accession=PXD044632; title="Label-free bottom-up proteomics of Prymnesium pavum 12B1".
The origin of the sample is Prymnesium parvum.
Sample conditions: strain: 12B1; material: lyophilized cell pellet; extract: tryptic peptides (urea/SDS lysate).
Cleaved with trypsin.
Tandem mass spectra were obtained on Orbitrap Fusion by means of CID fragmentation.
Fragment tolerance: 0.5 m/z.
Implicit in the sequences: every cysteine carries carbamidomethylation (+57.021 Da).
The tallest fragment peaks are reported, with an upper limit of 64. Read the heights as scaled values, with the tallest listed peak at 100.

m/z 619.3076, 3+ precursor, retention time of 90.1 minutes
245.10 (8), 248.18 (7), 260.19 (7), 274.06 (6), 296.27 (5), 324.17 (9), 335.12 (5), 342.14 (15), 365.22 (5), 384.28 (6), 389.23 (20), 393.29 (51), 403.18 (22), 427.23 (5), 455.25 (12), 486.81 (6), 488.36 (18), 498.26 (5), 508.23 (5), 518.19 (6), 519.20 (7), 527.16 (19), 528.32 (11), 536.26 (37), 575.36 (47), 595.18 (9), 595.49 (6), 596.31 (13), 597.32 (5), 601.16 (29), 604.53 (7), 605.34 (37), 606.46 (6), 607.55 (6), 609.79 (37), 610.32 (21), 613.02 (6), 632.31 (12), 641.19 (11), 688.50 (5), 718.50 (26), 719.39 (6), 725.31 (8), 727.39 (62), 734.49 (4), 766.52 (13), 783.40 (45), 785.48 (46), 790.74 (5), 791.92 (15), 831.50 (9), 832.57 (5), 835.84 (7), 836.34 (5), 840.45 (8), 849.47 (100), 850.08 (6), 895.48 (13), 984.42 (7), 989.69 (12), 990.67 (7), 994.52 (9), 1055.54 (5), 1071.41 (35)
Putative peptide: SADEPADHFTPLSVLTR
Conf.: almost certain, 99%
Modifications: none
Calculated monoisotopic mass: 1854.9112 Da
Precursor error: -5.5 ppm
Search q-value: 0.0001
Protein match: GYF domain-containing protein (AB1Y20_016682, A0AB34IDI7)
Residues whose order the peaks leave open: S1-A2, P5-T10, L15-R17
Fragment ions:
mz,ion
274.06,b3
389.23,y3
393.29,y7(2+)
403.18,b4
488.36,y4
527.16,b10-18(2+)
536.26,b10(2+)
575.36,y5
632.31,b12-18(2+)
641.19,b12(2+)
688.50,y6
718.50,y13-18(2+)
725.31,b14-18(2+)
727.39,y13(2+)
734.49,b14(2+)
785.48,y7
791.92,y14(2+)
840.45,y15-18(2+)
849.47,y15(2+)
1071.41,b10